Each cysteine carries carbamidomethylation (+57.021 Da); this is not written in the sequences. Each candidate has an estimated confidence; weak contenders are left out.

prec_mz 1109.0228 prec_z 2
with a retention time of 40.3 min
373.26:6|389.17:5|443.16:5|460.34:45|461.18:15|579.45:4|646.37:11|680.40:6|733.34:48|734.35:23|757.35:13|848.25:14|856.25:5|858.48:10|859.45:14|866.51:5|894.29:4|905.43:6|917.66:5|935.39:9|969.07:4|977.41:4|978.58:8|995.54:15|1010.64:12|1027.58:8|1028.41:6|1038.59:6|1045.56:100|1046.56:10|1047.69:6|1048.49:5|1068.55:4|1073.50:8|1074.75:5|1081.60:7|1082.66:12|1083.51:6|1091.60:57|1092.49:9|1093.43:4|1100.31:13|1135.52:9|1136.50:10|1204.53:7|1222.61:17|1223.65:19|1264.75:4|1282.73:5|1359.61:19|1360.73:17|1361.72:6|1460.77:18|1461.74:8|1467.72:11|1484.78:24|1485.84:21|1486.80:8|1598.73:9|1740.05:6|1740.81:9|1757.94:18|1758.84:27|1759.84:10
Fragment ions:
373.26: y3 +PTR
460.34: y4 +S
733.34: y7 +GTD
848.25: y8 +D
935.39: y9 +S
1135.52: y11 +SI
1222.61: y12 +S
1359.61: y13 +H
680.40: y13^2+
1460.77: y14 +T
856.25: y16^2+ +LH
757.35: b6
858.48: b7 +T
995.54: b8 +H
1082.66: b9 +S
1282.73: b11 +SI
1484.78: b13 +SD
1757.94: b16 +GTD
443.16: y4-NH3
1204.53: y12-H2O
977.41: b8-H2O
978.58: b8-NH3
1264.75: b11-H2O
1100.31: precursor-H2O^2+
461.18: y4 M+1
734.35: y7 M+1
1083.51: b9 M+1
1360.73: y13 M+1
1461.74: y14 M+1
1485.84: b13 M+1
Candidate sequences:
1) MFIDLHTHSSISDGTDSPTR	secure
Elemental formula: C93H145N27O34S; Calculated monoisotopic mass: 2216.0168 Da; Error: +6.4 ppm; Residues the ladder does not order: M1-D4, L5-H6, S10-I11, G14-D16, P18-R20

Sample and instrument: The sample was sourced from Cutibacterium granulosum DSM 20700. The proteins were cleaved with trypsin. Mass spectrometer Orbitrap Fusion Lumos, fragmentation CID. Fragment m/z values are accurate only to about 0.5.